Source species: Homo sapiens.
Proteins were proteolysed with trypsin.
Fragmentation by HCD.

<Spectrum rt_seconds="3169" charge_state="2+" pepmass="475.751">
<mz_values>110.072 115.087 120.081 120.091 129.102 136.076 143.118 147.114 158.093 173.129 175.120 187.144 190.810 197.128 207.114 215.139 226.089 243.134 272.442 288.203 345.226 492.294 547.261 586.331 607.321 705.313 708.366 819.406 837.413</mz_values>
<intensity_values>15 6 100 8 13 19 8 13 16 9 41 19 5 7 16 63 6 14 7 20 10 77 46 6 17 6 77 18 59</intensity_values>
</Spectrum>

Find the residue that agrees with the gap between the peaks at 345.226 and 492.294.
Taking the difference yields 147.068, in agreement with phenylalanine (F), residue mass 147.068.

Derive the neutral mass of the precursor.
Taking the proton mass 1.00728 off the m/z and then multiplying by 2 gives 949.487 Da.

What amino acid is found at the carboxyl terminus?
Arginine [R].

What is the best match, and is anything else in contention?
IETDFGLR
Reliability: confident, 99%
Next best: none

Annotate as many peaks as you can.
* 120.081 = F immonium
* 158.093 = y1-NH3
* 175.120 = y1
* 215.139 = a2
* 243.134 = b2
* 288.203 = y2
* 345.226 = y3
* 492.294 = y4
* 607.321 = y5
* 708.366 = y6
* 819.406 = y7-H2O
* 837.413 = y7

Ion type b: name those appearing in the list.
b2.

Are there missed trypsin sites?
No missed sites.

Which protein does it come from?
IgGFc-binding protein (FCGBP, Q9Y6R7), residues 1358 to 1365.